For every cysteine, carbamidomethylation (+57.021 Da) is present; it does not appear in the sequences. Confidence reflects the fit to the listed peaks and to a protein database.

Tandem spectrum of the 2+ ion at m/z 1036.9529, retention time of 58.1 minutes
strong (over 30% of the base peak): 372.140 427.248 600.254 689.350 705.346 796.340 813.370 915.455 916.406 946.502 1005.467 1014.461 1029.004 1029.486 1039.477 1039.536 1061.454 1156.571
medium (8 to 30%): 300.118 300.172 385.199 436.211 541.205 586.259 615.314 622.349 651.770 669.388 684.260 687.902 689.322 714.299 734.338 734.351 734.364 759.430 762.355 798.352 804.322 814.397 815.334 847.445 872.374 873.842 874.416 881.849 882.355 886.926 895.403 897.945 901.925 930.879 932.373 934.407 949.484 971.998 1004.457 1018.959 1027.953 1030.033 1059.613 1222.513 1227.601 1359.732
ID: VLVDN[+0.9840]YFCGAEDGLSCPR
P(correct): 0.40
Alternatives: something else - 0.60
Fragment ions: [(705.346, "b6"), (427.248, "b4"), (1061.454, "y10"), (689.350, "y6"), (930.879, "y16 2+"), (1027.953, "precursor-H2O 2+"), (815.334, "y14-NH3 2+"), (1004.457, "y9")]

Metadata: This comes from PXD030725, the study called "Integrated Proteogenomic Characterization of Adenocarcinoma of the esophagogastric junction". The biological source of the sample is Homo sapiens. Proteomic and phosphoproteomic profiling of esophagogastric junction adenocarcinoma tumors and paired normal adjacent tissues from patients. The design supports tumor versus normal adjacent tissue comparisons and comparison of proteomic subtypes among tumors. Sample details: material: esophagogastric junction tissue. Enzyme used for proteolysis: trypsin. Tandem mass spectra were obtained on autoflex.